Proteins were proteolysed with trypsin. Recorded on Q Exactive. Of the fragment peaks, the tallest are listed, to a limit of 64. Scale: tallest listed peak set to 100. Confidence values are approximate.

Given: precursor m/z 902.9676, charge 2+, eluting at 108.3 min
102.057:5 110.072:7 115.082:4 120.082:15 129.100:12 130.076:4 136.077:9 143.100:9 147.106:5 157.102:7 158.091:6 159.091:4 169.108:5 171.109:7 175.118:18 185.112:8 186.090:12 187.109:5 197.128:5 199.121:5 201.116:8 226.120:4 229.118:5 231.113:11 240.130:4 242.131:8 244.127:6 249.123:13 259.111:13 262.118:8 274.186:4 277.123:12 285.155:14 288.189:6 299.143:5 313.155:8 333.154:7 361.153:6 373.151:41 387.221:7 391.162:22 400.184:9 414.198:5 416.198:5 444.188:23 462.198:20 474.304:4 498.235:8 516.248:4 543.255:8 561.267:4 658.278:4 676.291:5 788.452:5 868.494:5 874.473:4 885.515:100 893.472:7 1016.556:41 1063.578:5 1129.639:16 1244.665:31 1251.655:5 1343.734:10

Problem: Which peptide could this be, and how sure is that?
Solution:
1. EFNAVDIMPGGSISIVR, probability 99%

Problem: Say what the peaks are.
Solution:
| m/z | ion |
|---|---|
| 885.52 | y9+ |
| 373.15 | b3-H2O+ |
| 1016.56 | y10+ |
| 1244.67 | y12+ |
| 444.19 | b4-H2O+ |
| 391.16 | b3+ |
| 462.20 | b4+ |
| 175.12 | y1+ |
| 1129.64 | y11+ |
| 120.08 | imm F |
| 285.16 | internal-NAV |
| 259.11 | b2-H2O+ |
| 249.12 | a2+ |
| 1343.73 | y13+ |
| 400.18 | internal-NAVD |
| 543.26 | b5-H2O+ |
| 262.12 | internal-FN |
| 333.15 | internal-FNA |
| 158.09 | y1-NH3+ |
| 229.12 | internal-DI |
| 102.06 | a1+ |
| 676.29 | b6+ |
| 868.49 | y9-NH3+ |
| 561.27 | b5+ |
| 658.28 | b6-H2O+ |
| 274.19 | y2+ |
| 474.30 | y4+ |

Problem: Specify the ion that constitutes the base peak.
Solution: m/z 885.515 is due to y9+, that is, the last 9 residues (PGGSISIVR), charge 1+.

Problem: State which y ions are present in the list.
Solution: y1, y2, y4, y9, y10, y11, y12 and y13.